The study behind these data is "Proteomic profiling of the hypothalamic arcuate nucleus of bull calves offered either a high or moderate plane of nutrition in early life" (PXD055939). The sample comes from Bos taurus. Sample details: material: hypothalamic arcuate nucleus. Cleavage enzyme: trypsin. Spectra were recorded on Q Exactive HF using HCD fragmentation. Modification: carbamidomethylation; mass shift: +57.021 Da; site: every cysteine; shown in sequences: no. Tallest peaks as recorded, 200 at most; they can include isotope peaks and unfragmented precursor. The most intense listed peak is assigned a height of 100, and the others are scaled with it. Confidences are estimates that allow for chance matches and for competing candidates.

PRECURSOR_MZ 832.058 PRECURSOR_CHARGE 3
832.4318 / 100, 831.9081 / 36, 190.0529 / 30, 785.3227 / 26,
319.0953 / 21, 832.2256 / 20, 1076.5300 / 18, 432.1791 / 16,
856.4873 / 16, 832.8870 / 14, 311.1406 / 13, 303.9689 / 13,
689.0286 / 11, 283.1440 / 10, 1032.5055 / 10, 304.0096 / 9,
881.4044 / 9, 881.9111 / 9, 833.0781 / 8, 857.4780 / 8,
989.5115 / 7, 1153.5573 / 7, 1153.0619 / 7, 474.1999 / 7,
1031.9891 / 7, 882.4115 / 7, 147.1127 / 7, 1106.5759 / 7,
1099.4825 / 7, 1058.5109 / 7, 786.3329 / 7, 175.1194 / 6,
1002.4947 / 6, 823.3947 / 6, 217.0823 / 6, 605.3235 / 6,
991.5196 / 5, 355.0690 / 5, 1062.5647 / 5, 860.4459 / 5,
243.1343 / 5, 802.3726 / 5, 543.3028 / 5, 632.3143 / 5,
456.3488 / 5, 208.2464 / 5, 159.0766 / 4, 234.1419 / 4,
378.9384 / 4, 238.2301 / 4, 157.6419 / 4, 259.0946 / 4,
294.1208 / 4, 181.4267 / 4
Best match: (+42.01)-M(+15.99)ELLSTPHSIEVSNITCDSFR [0.90]
Formula: C105H168N28O38S2
Calculated monoisotopic mass: 2493.1516 Da
Intensity explained: 23%
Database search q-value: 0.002
Protein match: Phytanoyl-CoA hydroxylase-interacting protein (PHYHIP, Q0VD34)
Precursor neutral mass: 2493.152 Da
Explained peaks: 175.1194 [y1] | 190.0529 [b1] | 319.0953 [b2] | 432.1791 [b3] | 785.3227 [y6] | 786.3329 [y6 isotope] | 1031.9891 [y18 2+] | 1099.4825 [y9] | 1153.0619 [y20 2+] | 1153.5573 [y20 2+ isotope]